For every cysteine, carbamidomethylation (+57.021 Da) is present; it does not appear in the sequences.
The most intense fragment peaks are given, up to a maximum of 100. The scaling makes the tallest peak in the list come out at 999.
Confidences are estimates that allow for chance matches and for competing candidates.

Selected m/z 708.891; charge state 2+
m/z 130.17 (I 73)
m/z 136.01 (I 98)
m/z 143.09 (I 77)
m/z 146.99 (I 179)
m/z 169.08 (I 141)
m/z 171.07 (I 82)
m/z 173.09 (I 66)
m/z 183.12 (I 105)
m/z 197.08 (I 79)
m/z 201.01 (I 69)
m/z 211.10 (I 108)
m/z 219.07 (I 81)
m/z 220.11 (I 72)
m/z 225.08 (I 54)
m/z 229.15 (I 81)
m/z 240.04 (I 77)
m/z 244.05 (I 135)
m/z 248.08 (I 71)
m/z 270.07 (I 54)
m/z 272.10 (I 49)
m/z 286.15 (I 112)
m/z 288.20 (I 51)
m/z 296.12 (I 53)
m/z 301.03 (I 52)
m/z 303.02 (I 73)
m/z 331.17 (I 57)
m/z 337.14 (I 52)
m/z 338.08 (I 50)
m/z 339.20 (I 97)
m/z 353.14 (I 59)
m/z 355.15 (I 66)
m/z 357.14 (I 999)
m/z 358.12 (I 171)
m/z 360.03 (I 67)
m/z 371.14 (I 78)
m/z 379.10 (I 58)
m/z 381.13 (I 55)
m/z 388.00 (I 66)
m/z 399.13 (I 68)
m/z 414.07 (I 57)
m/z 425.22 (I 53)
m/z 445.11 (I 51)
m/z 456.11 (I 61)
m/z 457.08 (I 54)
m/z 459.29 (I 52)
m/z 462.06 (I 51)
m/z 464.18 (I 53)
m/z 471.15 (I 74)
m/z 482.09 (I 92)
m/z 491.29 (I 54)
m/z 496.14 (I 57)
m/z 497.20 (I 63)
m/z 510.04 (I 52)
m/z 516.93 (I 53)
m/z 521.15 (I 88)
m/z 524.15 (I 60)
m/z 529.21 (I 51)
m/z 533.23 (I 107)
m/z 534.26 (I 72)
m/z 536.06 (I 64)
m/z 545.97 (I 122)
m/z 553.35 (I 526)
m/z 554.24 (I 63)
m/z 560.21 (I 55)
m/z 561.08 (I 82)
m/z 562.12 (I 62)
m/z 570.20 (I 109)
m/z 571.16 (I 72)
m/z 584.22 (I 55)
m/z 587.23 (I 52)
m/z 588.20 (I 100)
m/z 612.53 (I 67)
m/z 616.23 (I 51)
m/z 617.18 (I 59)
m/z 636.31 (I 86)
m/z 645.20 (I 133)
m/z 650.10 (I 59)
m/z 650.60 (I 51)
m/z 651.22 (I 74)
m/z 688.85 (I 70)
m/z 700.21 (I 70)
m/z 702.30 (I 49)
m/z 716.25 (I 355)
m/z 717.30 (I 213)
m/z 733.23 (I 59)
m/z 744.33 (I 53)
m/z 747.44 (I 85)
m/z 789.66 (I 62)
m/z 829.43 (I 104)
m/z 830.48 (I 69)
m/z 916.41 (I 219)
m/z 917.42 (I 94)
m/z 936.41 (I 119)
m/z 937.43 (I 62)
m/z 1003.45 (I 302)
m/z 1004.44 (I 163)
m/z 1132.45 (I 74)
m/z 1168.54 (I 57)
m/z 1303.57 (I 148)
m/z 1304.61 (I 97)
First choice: IGDQSSIYPVPIK
Match confidence: confident
Alternatives: none
Formula: C65H105N15O20
Theoretical neutral mass: 1415.7660 Da
Intensity explained: 46%
Cleavages seen: 10 of 12
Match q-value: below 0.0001
From protein: DUF6603 domain-containing protein (Tery_1092, Q116W6)
Observed mass: 1415.767 Da
Stretches of unproven order: P9-V10, P11-I12
Matched peaks:
  136.01 Imm-Y
  143.09 a2
  146.99 y1
  171.07 b2
  286.15 b3
  339.20 y3-H2O
  357.14 y3
  358.12 y3 isotope
  414.07 b4
  553.35 y5
  554.24 y5 isotope
  560.21 a6
  570.20 b6-H2O
  588.20 b6
  716.25 y6
  717.30 y6 isotope
  829.43 y7
  830.48 y7 isotope
  916.41 y8
  917.42 y8 isotope
  1003.45 y9
  1004.44 y9 isotope
  1303.57 y12
  1304.61 y12 isotope

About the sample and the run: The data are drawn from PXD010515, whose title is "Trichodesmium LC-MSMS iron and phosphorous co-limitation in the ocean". The sample was sourced from Trichodesmium erythraeum IMS101. Experimental condition: strain: IMS101. Protease for the digest: trypsin. Instrument = Orbitrap Fusion. Fragments were measured at unit resolution, so match them within 0.5 m/z.